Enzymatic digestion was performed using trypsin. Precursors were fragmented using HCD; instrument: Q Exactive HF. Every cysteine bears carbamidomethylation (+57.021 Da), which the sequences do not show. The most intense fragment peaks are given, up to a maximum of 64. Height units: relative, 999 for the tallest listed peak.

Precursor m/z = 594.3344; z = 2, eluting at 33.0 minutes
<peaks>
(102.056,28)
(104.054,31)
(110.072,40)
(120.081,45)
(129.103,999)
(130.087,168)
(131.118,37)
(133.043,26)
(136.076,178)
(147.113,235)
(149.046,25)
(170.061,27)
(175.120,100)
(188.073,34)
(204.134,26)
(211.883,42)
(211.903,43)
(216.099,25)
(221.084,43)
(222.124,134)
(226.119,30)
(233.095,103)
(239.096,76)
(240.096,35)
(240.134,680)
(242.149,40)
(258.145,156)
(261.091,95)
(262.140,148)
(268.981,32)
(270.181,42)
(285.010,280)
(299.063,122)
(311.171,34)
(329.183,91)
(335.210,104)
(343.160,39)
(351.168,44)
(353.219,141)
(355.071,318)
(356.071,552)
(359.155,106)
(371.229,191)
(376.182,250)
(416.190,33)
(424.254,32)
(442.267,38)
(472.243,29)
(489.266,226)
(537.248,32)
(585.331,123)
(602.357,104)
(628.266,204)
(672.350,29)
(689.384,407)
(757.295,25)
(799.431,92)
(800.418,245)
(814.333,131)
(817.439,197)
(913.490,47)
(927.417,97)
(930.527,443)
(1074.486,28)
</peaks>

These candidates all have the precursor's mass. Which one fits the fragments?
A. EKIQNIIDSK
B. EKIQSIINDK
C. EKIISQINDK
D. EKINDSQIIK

B, namely EKIQSIINDK.

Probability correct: 99%
Identified fragments:
102.06: a1+
129.10: y1-H2O+
130.09: y1-NH3+
147.11: y1+
216.10: int(QS)
240.13: b2-H2O+
242.15: int(IQ)
258.15: b2+
262.14: y2+
311.17: int(IQS-H2O)
329.18: int(IQS)
343.16: int(IND)
353.22: b3-H2O+
359.16: y3-NH3+
371.23: b3+
376.18: y3+
442.27: int(IQSI)
472.24: y4-NH3+
489.27: y4+
585.33: p-H2O++
602.36: y5+
672.35: y6-NH3+
689.38: y6+
799.43: y7-H2O+
800.42: y7-NH3+
817.44: y7+
913.49: y8-NH3+
930.53: y8+